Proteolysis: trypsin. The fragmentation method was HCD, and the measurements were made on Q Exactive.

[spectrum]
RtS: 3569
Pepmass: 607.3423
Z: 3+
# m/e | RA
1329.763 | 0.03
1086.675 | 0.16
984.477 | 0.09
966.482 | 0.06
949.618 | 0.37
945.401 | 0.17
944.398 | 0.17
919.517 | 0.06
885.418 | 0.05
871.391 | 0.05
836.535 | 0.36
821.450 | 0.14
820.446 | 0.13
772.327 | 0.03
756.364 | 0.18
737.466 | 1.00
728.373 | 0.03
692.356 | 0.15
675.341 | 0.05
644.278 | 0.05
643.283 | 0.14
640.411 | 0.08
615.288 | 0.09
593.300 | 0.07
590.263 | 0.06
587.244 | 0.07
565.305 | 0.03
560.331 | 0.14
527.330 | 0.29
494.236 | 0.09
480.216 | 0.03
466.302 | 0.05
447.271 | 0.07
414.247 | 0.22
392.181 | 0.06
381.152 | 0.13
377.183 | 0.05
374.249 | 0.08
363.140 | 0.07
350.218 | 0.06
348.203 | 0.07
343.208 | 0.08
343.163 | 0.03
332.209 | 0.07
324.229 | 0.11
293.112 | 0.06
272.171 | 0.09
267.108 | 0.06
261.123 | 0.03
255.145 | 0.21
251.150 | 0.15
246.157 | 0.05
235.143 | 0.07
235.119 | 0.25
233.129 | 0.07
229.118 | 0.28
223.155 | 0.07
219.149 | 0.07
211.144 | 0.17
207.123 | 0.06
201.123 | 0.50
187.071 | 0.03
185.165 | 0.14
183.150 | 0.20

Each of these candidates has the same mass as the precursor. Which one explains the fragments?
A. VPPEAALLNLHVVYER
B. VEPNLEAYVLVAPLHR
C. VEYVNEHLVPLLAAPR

It is C, VEYVNEHLVPLLAAPR. Matched b and y fragment ions: 1 for A, 1 for B and 14 for C.

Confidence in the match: 0.99
Identified fragments:
  183.15 int PL-CO
  201.12 a2
  211.14 int PL
  223.16 int HL-CO
  229.12 b2
  251.15 int HL
  255.15 y2-NH3
  267.11 int EH
  272.17 y2
  293.11 int EY
  324.23 int PLL
  343.16 int VNE
  343.21 y3
  350.22 int HLV
  363.14 int NEH-H2O
  377.18 int YVN
  381.15 int NEH
  392.18 b3
  414.25 y4
  447.27 int HLVP
  466.30 int PLLAA
  480.22 int VNEH
  494.24 int NEHL
  527.33 y5
  640.41 y6
  737.47 y7
  836.54 y8
  871.39 b7
  949.62 y9
  984.48 b8
  1086.68 y10
  1329.76 y12